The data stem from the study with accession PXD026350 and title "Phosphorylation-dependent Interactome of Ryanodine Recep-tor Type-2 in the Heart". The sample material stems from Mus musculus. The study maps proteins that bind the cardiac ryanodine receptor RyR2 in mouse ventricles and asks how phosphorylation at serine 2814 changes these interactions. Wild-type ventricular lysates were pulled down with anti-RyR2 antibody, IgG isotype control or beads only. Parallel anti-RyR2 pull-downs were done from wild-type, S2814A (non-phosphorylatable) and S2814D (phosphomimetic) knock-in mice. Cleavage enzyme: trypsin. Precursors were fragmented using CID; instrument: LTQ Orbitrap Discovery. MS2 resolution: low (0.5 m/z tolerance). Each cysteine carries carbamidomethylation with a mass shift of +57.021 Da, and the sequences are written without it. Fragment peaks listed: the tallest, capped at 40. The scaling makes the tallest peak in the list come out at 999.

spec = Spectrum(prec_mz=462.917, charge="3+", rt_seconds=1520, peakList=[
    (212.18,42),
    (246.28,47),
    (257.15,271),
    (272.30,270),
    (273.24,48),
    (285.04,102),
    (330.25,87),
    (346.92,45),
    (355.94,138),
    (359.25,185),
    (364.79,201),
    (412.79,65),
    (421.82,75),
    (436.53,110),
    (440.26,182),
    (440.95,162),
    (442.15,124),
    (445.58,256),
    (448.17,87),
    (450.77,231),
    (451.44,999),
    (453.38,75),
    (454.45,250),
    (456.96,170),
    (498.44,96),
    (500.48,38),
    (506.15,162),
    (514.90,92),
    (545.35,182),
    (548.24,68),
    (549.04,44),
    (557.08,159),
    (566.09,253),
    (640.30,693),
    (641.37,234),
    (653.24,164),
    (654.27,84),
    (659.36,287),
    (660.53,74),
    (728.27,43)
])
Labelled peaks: b3 272.30, b4 359.25, y5 545.35, y9^2 514.90, b8^2 421.82, b8-H2O^2 412.79
Peptide call: EAASRDVLAADLR, 40%; or none of these, 60%
Observed mass: 1385.729 Da